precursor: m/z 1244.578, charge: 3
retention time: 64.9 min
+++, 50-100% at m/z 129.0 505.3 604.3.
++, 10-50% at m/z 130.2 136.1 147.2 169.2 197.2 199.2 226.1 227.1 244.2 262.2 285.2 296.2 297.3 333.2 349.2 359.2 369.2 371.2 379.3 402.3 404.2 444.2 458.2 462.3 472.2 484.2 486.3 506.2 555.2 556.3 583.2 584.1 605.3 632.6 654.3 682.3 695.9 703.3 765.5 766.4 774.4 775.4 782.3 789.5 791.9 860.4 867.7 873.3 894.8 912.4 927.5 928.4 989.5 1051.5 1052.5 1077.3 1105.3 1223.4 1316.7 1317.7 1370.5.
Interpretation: C[Carbamidomethyl]DKPVVM[Oxidation]VGAM[Oxidation]RPSTSMSADGPFNLYNAVVTAADK - 0.40; C[Carbamidomethyl]DKPVVM[Oxidation]VGAMRPSTSM[Oxidation]SADGPFNLYNAVVTAADK - 0.35; C[Carbamidomethyl]DKPVVMVGAM[Oxidation]RPSTSM[Oxidation]SADGPFNLYNAVVTAADK - 0.15
Protein match: L-asparaginase 2 (ansB, P00805); Location: 127-161; Species: Escherichia coli
Explained peaks for the leading candidate: y1-H2O at 129.0 | y5 at 505.3 | y6 at 604.3 | b5-NH3 or y11^2 at 583.2 | y2 at 262.2 | y3 at 333.2 | y4 or b3 at 404.2 | b8-NH3 at 928.4 | immonium Y at 136.1 | b6-NH3 at 682.3 | y1 at 147.2 | y7 at 703.3 | b4-NH3 at 484.2 | y6+i at 605.3 | b25^3 at 894.8 | y8 at 774.4 | y5+i at 506.2 | y10 at 1051.5 | b20^2 at 1077.3

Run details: Origin (species): Escherichia coli. Clinical Escherichia coli and Klebsiella pneumoniae isolates were profiled by whole genome sequencing, broth microdilution susceptibility testing and shotgun proteomics to see which antimicrobial resistance proteins can be detected by LC-MS/MS and explain resistance to beta-lactams, aminoglycosides and fluoroquinolones. Protein abundances, including porins, were compared between resistant and susceptible isolates. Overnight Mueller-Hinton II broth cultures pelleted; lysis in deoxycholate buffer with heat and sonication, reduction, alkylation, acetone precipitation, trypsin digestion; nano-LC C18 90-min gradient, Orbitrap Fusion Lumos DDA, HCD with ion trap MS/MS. Conditions of this sample: material: cell pellet; medium: Mueller-Hinton II broth; time: overnight culture. Protease: trypsin. Instrument used: Orbitrap Fusion Lumos. Fragmentation used: HCD. MS2 resolution: low (0.5 m/z tolerance).